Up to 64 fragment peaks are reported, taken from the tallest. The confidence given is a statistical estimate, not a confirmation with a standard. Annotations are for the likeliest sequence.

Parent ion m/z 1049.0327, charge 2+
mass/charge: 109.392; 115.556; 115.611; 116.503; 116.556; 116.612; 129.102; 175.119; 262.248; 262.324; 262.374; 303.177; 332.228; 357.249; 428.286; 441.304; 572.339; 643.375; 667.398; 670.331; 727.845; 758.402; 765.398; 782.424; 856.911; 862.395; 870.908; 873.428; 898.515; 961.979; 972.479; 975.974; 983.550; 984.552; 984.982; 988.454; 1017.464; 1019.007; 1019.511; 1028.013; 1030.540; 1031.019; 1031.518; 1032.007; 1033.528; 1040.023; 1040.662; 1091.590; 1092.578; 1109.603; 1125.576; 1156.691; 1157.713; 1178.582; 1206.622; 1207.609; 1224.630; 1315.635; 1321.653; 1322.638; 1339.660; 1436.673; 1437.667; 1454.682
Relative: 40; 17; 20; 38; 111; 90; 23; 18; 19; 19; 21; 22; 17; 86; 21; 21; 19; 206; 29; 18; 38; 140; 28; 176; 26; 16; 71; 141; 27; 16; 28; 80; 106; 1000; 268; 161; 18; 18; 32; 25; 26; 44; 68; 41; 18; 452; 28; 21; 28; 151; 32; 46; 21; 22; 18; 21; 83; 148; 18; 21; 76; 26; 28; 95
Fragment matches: 357.249 y3, 428.286 y4, 572.339 y6, 643.375 y7, 758.402 y8, 873.428 y9, 988.454 y10, 1315.635 y13, 441.304 b3, 667.398 b5, 782.424 b6, 1109.603 b9, 1224.630 b10, 1339.660 b11, 670.331 b11²⁺, 1454.682 b12, 727.845 b12²⁺, 870.908 b16²⁺, 975.974 b18²⁺, 129.102 y1-H2O, 961.979 y18-H2O²⁺, 765.398 b6-NH3, 1091.590 b9-H2O, 1092.578 b9-NH3, 1206.622 b10-H2O, 1207.609 b10-NH3, 1321.653 b11-H2O, 1322.638 b11-NH3, 1436.673 b12-H2O, 1437.667 b12-NH3, 862.395 b16-NH3²⁺, 1040.023 prec-H2O²⁺
Top hit: RRKPEDVLDDDDAGSAPLK
Match probability: 99%
Modified residues: none
Calculated mass: 2096.0498 Da
Matched intensity: 52%
Bonds covered: 11 of 18
Source protein: Basigin (BSG, P35613)
Residues: 348-366
Precursor neutral mass: 2096.051 Da

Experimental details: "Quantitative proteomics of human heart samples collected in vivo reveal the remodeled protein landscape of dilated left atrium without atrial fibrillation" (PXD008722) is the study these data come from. Sample from Homo sapiens. Sample details: material: right atrium biopsy; clinical group: mitral valve regurgitation; fraction: 12. The sample was digested using trypsin. Recorded with HCD fragmentation (instrument: Q Exactive).